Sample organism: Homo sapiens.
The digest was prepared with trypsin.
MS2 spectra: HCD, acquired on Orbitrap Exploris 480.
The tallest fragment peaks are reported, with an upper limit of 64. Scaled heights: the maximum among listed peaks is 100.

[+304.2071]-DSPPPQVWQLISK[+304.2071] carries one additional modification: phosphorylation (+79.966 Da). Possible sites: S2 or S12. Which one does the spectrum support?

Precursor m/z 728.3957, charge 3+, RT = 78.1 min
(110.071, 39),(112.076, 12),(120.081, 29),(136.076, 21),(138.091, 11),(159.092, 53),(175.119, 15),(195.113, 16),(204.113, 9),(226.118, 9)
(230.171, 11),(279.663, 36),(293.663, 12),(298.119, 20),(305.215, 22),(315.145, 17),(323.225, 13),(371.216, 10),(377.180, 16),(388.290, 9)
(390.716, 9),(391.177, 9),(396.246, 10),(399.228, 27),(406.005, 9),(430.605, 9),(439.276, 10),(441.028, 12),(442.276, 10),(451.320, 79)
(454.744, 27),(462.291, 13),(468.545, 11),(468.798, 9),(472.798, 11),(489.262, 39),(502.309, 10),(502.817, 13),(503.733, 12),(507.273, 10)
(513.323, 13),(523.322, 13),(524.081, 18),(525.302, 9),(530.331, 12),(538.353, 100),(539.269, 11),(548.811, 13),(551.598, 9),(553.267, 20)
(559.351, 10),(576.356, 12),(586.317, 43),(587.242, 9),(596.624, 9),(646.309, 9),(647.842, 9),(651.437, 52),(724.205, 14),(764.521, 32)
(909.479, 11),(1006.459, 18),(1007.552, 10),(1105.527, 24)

The site of modification is S2; the peptide is [+304.2071]-DS[+79.9663]PPPQVWQLISK[+304.2071]. y2 at 538.353, y3 at 651.437 and y4 at 764.521 can be matched with the modification on S2, but not with it on S12.

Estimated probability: 99%
Assignments:
immonium W	159.092
tag ion	305.215
y1	451.320
b2-98	489.262
y2	538.353
b3-98	586.317
b2	587.242
y3	651.437
y4	764.521
b6	1006.459
b7-98	1007.552
b7	1105.527